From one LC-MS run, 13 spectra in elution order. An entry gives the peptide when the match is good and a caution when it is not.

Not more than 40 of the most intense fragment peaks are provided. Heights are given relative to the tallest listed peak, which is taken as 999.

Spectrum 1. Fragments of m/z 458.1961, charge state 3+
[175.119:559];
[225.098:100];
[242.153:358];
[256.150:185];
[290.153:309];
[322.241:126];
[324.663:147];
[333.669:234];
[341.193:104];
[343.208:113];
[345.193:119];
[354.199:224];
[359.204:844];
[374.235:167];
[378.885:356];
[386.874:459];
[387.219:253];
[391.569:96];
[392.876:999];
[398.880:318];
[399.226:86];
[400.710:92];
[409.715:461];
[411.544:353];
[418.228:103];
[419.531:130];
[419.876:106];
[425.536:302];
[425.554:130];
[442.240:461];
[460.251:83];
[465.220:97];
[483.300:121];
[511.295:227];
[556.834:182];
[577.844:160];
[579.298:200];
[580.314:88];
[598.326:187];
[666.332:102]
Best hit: (+304.21)-S(+79.97)HSHT(+79.97)PSR
Chance of being right: 98%
Mass error: +0.5 ppm
From protein: Serine/arginine repetitive matrix protein 2 (SRRM2, Q9UQ35)
Identified fragments:
- y1, 175.119
- y3, 359.204
- y3-H2O, 341.193
- y4-H3PO4, 442.240
- y5-H3PO4, 579.298
- y5-H3PO4^2+, 290.153
- y6-H3PO4, 666.332
- y6-H3PO4^2+, 333.669
- b2-H3PO4, 511.295
- b2-H3PO4^2+, 256.150
- b3-H3PO4, 598.326
- parent-H3PO4^3+, 425.536

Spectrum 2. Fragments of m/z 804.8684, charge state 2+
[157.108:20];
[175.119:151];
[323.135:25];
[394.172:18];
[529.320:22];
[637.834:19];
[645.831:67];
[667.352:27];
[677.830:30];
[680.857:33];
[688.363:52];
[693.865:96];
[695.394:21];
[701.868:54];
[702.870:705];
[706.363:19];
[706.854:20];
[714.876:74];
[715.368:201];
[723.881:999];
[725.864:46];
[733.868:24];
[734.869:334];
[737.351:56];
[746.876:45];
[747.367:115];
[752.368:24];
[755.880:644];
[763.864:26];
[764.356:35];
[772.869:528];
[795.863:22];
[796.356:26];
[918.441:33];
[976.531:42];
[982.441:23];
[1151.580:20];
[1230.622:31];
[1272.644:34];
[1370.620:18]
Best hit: (+42.01)-M(+15.99)NTAPSRPS(+79.97)PTRR
Chance of being right: 80%
Lower-ranked matches: (+42.01)-M(+15.99)NTAPS(+79.97)RPSPTRR (confidence 5%); anything else (confidence 15%)
Positional isomers that this scan does not fully resolve.
From protein: Nuclear receptor coactivator 5 (NCOA5, Q9HCD5)
Identified fragments, assuming the first:
- y1, 175.119
- y4, 529.320
- y1-H2O, 157.108
- y6-H3PO4, 695.394
- b7-CH4SO, 752.368
- b9-H3PO4, 982.441
- b12-CH4SO, 1370.620
- parent-H3PO4^2+, 755.880
- parent-CH4SO^2+, 772.869
- parent-H2O^2+, 795.863
- parent-NH3^2+, 796.356

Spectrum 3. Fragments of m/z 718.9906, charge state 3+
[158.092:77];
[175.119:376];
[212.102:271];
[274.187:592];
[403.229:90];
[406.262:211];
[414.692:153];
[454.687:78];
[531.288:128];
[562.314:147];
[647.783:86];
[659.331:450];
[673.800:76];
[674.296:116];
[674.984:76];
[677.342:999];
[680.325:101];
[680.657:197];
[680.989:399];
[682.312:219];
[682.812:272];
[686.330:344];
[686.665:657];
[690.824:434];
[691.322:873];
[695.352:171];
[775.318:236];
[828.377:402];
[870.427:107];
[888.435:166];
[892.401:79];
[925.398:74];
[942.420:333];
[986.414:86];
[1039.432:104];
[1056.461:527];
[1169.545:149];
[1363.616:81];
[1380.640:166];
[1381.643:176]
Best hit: (+304.21)-TS(+79.97)SDPNLNNHC(+57.02)QEVR
Chance of being right: 65%
Lower-ranked matches: (+304.21)-TSS(+79.97)DPNLNNHC(+57.02)QEVR (confidence 30%)
Positional isomers that this scan does not fully resolve.
From protein: Phosphatidylinositol-3,5-bisphosphate 3-phosphatase MTMR4 (MTMR4, Q9NYA4)
Identified fragments, assuming the first:
- y1, 175.119
- y2, 274.187
- y3, 403.229
- y4, 531.288
- y5, 691.322
- y6, 828.377
- y6^2+, 414.692
- y7, 942.420
- y8, 1056.461
- y9, 1169.545
- y11, 1380.640
- y11^2+, 690.824
- b1, 406.262
- b4, 775.318
- b6, 986.414
- y1-NH3, 158.092
- y5-NH3, 674.296
- y7-NH3, 925.398
- y8-NH3, 1039.432
- y11-NH3, 1363.616
- y11-NH3^2+, 682.312
- b3-H3PO4, 562.314
- b4-H3PO4, 677.342
- b6-H3PO4, 888.435
- b13-H3PO4^2+, 892.401
- parent-H3PO4^3+, 686.330
- int(PN), 212.102
- y11-NH3^2+ isotope, 682.812
- parent-H3PO4^3+ isotope, 686.665
- y11 isotope, 1381.643

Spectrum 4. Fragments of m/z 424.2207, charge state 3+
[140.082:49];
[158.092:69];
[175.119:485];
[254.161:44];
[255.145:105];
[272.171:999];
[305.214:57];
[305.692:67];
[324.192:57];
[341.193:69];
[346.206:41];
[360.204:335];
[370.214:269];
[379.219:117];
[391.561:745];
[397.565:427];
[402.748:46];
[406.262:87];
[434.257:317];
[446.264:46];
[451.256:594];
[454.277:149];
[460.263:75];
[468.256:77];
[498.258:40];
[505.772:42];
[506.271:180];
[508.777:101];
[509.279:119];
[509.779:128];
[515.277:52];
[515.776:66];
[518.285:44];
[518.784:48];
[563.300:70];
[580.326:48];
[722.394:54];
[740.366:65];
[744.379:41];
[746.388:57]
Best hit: (+304.21)-EERLS(+79.97)PR
Chance of being right: 99%
Mass error: -0.0 ppm
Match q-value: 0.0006
From protein: Phostensin (PPP1R18, Q6NYC8)
Identified fragments:
- y1, 175.119
- y2, 272.171
- b1, 434.257
- b2, 563.300
- b3^2+, 360.204
- y1-NH3, 158.092
- y2-H2O, 254.161
- y2-NH3, 255.145
- y3-H3PO4, 341.193
- y4-H3PO4, 454.277
- y5-H3PO4^2+, 305.692
- y6-H3PO4^2+, 370.214
- b5-H3PO4^2+, 451.256
- a1, 406.262
- parent-H3PO4^3+, 391.561
- intact tag, 305.214

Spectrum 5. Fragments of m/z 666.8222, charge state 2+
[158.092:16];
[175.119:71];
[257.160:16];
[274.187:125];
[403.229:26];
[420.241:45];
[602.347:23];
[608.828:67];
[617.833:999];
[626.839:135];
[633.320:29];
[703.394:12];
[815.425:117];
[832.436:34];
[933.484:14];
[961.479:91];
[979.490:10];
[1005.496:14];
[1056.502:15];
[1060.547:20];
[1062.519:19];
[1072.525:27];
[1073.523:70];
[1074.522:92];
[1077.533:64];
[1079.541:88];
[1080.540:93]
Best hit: (+304.21)-DLS(+79.97)TEEVR
Chance of being right: 98%
Mass error: +0.3 ppm
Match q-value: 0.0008
From protein: Microtubule-associated protein 1A (MAP1A, P78559)
Identified fragments:
- y1, 175.119
- y2, 274.187
- y3, 403.229
- y5, 633.320
- b1, 420.241
- y1-NH3, 158.092
- y2-NH3, 257.160
- y7-H3PO4, 815.425
- b3-H3PO4, 602.347
- b4-H3PO4, 703.394
- b5-H3PO4, 832.436
- b6-H3PO4, 961.479
- b7-H3PO4, 1060.547
- parent-H3PO4^2+, 617.833

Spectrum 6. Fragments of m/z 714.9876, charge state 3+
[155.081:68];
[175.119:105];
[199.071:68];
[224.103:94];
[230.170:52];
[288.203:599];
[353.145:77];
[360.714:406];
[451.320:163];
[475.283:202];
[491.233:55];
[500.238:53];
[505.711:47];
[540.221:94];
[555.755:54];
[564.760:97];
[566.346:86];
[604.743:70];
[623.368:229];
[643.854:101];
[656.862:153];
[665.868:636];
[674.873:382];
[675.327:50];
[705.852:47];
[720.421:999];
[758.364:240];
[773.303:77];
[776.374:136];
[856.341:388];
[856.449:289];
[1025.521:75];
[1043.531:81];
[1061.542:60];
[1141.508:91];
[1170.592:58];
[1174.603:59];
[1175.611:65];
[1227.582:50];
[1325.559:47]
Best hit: (+304.21)-S(+79.97)GDET(+79.97)PGSEVPGDK(+304.21)
Chance of being right: 70%
Lower-ranked matches: (+304.21)-S(+79.97)GDETPGS(+79.97)EVPGDK(+304.21) (confidence 15%)
Positional isomers that this scan does not fully resolve.
From protein: Heterogeneous nuclear ribonucleoprotein U-like protein 2 (HNRNPUL2, Q1KMD3)
Identified fragments, assuming the first:
- y1, 451.320
- y2, 566.346
- y3, 623.368
- y4, 720.421
- y4^2+, 360.714
- b4, 773.303
- b4-H3PO4, 675.327
- b5-H3PO4, 856.341
- b10-H3PO4, 1325.559

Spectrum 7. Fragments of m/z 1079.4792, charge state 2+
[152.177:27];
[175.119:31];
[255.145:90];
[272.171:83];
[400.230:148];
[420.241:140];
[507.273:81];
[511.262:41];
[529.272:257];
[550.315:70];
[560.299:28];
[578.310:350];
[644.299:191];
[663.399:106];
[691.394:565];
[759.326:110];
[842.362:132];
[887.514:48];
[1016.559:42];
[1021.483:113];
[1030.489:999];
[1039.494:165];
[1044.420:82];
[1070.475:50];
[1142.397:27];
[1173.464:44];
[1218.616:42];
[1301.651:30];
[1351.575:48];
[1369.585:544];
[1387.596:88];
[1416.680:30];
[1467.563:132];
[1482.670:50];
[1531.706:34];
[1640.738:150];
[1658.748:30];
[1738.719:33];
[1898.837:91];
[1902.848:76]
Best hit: (+304.21)-DSAIPVESDT(+79.97)DDEGAPR
Chance of being right: 99%
Mass error: +0.1 ppm
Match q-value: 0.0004
From protein: 60S ribosomal export protein NMD3 (NMD3, Q96D46)
Identified fragments:
- y1, 175.119
- y2, 272.171
- y4, 400.230
- y5, 529.272
- y6, 644.299
- y7, 759.326
- y10, 1142.397
- y13, 1467.563
- y16, 1738.719
- b1, 420.241
- b2, 507.273
- b3, 578.310
- b4, 691.394
- b6, 887.514
- b7, 1016.559
- b9, 1218.616
- y2-NH3, 255.145
- y5-H2O, 511.262
- y8-H3PO4, 842.362
- y10-H3PO4, 1044.420
- y11-H3PO4, 1173.464
- y13-H3PO4, 1369.585
- y14-H3PO4, 1482.670
- y16-H3PO4, 1640.738
- b3-H2O, 560.299
- b10-H3PO4, 1301.651
- b11-H3PO4, 1416.680
- b12-H3PO4, 1531.706
- a3, 550.315
- a4, 663.399
- parent-H3PO4^2+, 1030.489
- parent-H2O^2+, 1070.475

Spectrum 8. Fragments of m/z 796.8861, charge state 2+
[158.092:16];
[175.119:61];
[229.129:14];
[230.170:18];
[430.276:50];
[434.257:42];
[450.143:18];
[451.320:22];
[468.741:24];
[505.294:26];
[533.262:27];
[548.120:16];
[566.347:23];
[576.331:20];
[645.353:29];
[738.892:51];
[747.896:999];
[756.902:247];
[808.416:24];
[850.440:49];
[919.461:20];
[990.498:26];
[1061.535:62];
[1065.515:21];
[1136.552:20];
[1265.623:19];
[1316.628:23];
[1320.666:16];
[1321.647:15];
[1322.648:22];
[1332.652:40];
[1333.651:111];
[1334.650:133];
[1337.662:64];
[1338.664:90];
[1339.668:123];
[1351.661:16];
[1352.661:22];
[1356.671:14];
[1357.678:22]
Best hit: (+304.21)-EAAS(+79.97)YQEALAR
Chance of being right: 99%
Mass error: +0.5 ppm
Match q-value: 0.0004
From protein: Glial fibrillary acidic protein (GFAP, P14136)
Identified fragments:
- y1, 175.119
- y4, 430.276
- y7, 850.440
- b1, 434.257
- b2, 505.294
- b3, 576.331
- y1-NH3, 158.092
- y2-NH3, 229.129
- y8-H3PO4, 919.461
- y9-H3PO4, 990.498
- y10-H3PO4, 1061.535
- b4-H3PO4, 645.353
- b5-H3PO4, 808.416
- b7-H3PO4, 1065.515
- b8-H3PO4, 1136.552
- b10-H3PO4, 1320.666
- parent-H3PO4^2+, 747.896

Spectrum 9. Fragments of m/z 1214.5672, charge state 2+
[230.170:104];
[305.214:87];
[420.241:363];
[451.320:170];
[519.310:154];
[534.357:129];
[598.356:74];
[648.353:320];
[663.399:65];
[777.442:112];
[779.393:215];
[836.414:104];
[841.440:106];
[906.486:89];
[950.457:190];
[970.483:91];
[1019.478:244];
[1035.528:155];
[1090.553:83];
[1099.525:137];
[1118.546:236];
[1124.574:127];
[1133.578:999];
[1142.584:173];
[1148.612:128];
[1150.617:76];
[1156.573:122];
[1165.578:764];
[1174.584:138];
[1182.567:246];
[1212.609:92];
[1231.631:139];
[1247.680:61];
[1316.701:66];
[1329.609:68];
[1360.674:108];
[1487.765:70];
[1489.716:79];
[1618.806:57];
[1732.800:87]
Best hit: (+304.21)-DVEMGNS(+79.97)VIEENEM(+15.99)K(+304.21)
Chance of being right: 99%
Mass error: +0.1 ppm
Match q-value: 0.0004
From protein: Excitatory amino acid transporter 1 (SLC1A3, P43003)
Identified fragments:
- y1, 451.320
- y2, 598.356
- y4, 841.440
- y5, 970.483
- y6, 1099.525
- y7, 1212.609
- b1, 420.241
- b2, 519.310
- b3, 648.353
- b4, 779.393
- b5, 836.414
- b6, 950.457
- b9, 1329.609
- y2-CH4SO, 534.357
- y3-CH4SO, 663.399
- y4-CH4SO, 777.442
- y5-CH4SO, 906.486
- y6-CH4SO, 1035.528
- y7-CH4SO, 1148.612
- y8-CH4SO, 1247.680
- b7-H3PO4, 1019.478
- b8-H3PO4, 1118.546
- b9-H3PO4, 1231.631
- b10-H3PO4, 1360.674
- b11-H3PO4, 1489.716
- b13-H3PO4, 1732.800
- parent-H3PO4^2+, 1165.578
- parent-CH4SO^2+, 1182.567
- intact tag, 305.214

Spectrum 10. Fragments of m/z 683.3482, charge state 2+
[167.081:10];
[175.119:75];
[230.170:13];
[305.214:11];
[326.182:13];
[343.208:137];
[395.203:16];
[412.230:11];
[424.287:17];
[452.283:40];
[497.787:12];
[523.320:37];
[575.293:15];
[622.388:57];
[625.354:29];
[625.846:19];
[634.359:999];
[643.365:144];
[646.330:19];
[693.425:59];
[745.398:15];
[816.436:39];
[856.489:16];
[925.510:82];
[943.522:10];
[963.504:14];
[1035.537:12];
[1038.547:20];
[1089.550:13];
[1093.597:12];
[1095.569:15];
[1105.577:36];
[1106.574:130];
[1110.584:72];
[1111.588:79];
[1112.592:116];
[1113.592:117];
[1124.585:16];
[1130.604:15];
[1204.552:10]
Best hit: (+304.21)-FAVAYS(+79.97)PAR
Chance of being right: 99%
Mass error: +0.3 ppm
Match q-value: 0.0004
From protein: Phospholipase D2 (PLD2, O14939)
Identified fragments:
- y1, 175.119
- y3, 343.208
- b1, 452.283
- b2, 523.320
- b3, 622.388
- b4, 693.425
- b5, 856.489
- y3-NH3, 326.182
- y4-H3PO4, 412.230
- y5-H3PO4, 575.293
- y6-H3PO4, 646.330
- y7-H3PO4, 745.398
- y8-H3PO4, 816.436
- b6-H3PO4, 925.510
- b8-H3PO4, 1093.597
- a1, 424.287
- parent-H3PO4^2+, 634.359
- intact tag, 305.214

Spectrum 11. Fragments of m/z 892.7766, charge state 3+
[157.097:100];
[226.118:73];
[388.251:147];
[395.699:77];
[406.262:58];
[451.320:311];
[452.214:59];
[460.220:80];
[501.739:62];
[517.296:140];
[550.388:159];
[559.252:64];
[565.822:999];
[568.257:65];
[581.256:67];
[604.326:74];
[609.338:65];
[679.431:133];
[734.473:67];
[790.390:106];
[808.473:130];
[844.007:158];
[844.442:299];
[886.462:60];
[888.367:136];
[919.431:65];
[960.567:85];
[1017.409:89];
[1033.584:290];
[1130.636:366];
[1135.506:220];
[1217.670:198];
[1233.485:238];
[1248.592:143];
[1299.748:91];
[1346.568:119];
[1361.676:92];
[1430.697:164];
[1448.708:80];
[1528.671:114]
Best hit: (+304.21)-TES(+79.97)GEETDLISPPQEEVK(+304.21)
Chance of being right: 80%
Lower-ranked matches: (+304.21)-T(+79.97)ESGEETDLISPPQEEVK(+304.21) (confidence 20%)
Positional isomers that this scan does not fully resolve.
From protein: Trans-Golgi network integral membrane protein 2 (TGOLN2, O43493)
Identified fragments, assuming the first:
- y1, 451.320
- y2, 550.388
- y3, 679.431
- y4, 808.473
- y6, 1033.584
- y6^2+, 517.296
- y7, 1130.636
- y7^2+, 565.822
- y8, 1217.670
- y8^2+, 609.338
- b1, 406.262
- b5, 888.367
- b6, 1017.409
- b8, 1233.485
- b9, 1346.568
- y13-NH3^2+, 886.462
- b3-H3PO4, 604.326
- b5-H3PO4, 790.390
- b6-H3PO4, 919.431
- b8-H3PO4, 1135.506
- b9-H3PO4, 1248.592
- b10-H3PO4, 1361.676
- b11-H3PO4, 1448.708
- b11-H2O, 1528.671
- int(PQ), 226.118
- int(PPQE), 452.214
- int(PPQEE), 581.256

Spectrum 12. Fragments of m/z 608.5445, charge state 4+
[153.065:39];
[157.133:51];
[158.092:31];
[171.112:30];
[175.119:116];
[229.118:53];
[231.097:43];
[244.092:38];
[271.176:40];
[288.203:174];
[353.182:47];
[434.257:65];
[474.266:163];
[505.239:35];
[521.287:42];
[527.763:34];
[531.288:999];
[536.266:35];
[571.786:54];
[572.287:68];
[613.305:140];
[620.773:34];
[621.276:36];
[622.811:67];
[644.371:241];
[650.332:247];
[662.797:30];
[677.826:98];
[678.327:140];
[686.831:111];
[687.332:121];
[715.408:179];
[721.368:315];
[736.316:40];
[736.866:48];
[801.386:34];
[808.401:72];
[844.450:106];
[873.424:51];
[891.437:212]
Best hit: (+304.21)-ESEAST(+79.97)PTATEVEALGGELR
Chance of being right: 70%
Lower-ranked matches: (+304.21)-ESEASTPTAT(+79.97)EVEALGGELR (confidence 15%); (+304.21)-ESEASTPT(+79.97)ATEVEALGGELR (confidence 10%)
Positional isomers that this scan does not fully resolve.
From protein: FERM domain-containing protein 5 (FRMD5, Q7Z6J6)
Identified fragments, assuming the first:
- y1, 175.119
- y2, 288.203
- y4, 474.266
- y5, 531.288
- y6, 644.371
- y7, 715.408
- y8, 844.450
- b1, 434.257
- b2, 521.287
- b3, 650.332
- b4, 721.368
- b5, 808.401
- y1-NH3, 158.092
- y2-NH3, 271.176
- int(LG), 171.112
- int(EV), 229.118
- int(TE), 231.097
- int(GGE), 244.092

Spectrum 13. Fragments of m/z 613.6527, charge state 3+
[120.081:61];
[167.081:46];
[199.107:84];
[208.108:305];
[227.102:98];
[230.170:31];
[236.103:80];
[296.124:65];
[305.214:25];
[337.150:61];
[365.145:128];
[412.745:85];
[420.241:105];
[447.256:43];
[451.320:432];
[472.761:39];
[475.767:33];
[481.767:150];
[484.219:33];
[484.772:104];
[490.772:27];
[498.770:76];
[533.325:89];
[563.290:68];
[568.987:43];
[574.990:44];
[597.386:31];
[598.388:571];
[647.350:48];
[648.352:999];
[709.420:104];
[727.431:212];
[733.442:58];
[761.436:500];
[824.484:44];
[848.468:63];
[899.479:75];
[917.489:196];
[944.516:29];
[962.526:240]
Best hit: (+304.21)-DIDISS(+79.97)PEFK(+304.21)
Chance of being right: 99%
Mass error: +0.2 ppm
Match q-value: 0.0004
From protein: Neuroblast differentiation-associated protein AHNAK (AHNAK, Q09666)
Identified fragments:
- y1, 451.320
- y2, 598.388
- y3, 727.431
- y4, 824.484
- y4^2+, 412.745
- b1, 420.241
- b2, 533.325
- b3, 648.352
- b4, 761.436
- b5, 848.468
- y3-H2O, 709.420
- y5-H3PO4^2+, 447.256
- y6-H3PO4^2+, 490.772
- b6-H3PO4, 917.489
- a4, 733.442
- int(PE-CO), 199.107
- int(PE), 227.102
- immonium F, 120.081
- intact tag, 305.214

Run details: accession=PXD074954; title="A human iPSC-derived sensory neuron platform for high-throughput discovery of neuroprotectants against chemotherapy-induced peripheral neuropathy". Species sampled: Homo sapiens. The study builds a human iPSC-derived sensory neuron model of paclitaxel-induced axon degeneration and screens kinase inhibitors for neuroprotection, identifying STE20 kinases (MAP4K4, MINK1, TNIK) as targets. This dataset holds the 24 high-pH reversed-phase fractions of one TMTpro 18plex phosphoproteome multiplex, in which the compared conditions are mixed within each run. Experimental condition: run type: fraction series; extract: Fe-NTA phosphopeptide enrichment; fraction: 17. Peptides were produced with trypsin as the protease. Instrument: Orbitrap Ascend; fragmentation: HCD.